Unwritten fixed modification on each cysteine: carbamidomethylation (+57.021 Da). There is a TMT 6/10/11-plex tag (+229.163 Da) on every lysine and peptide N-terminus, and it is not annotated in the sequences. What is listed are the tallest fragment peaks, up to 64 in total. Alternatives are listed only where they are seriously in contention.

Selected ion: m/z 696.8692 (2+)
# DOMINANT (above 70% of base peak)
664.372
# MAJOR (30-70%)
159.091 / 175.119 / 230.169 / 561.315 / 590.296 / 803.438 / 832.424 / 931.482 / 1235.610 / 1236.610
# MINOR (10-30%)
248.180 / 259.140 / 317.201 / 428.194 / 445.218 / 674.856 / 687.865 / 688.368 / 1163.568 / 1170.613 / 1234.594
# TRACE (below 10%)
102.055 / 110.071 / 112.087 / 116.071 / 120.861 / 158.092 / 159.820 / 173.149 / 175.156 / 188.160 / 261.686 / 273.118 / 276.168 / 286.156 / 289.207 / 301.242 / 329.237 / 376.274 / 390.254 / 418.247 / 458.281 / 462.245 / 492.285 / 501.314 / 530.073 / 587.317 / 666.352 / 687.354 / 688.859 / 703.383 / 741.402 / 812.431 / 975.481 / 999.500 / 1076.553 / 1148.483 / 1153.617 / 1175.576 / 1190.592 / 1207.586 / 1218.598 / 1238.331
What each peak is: y(1)+ = 175.119; y(2)+ = 276.168; y(3)+ = 462.245; y(4)+ = 561.315; y(6)+ = 803.438; y(8)+ = 975.481; y(9)+ = 1076.553; b(1)+ = 317.201; b(2)+ = 418.247; b(4)+ = 590.296; b(5)+ = 703.383; b(6)+ = 832.424; b(7)+ = 931.482; b(9)+ = 1218.598; y(1)-NH3+ = 158.092; y(2)-NH3+ = 259.140; y(3)-NH3+ = 445.218; a(1)+ = 289.207; a(2)+ = 390.254; precursor-H2O++ = 687.865; precursor-NH3++ = 688.368; VW internal = 286.156; imm E = 102.055; imm R-NH3 = 112.087; imm W = 159.091; whole tag = 230.169
Best hit: STGDLEVWTR
ID confidence: confident, 99%
Mods: only the fixed ones
Elemental formula: C58[13C]4H98N15[15N]O20
Calculated mass: 1391.7248 Da
Matched intensity: 58%
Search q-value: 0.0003
Protein match: Uncharacterized protein (D0Y83_00135, A0A5P6NF18)
Organism: Qipengyuania flava
Neutral mass: 1391.724 Da

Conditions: Sample source (organism): Qipengyuania flava. Conditions of this sample: strain: 21-3; genome: CP032228; material: cells; genotype: wild type; medium: 2216E marine broth in artificial seawater. Enzyme used for proteolysis: trypsin. Which instrument and fragmentation? Q Exactive Plus and HCD.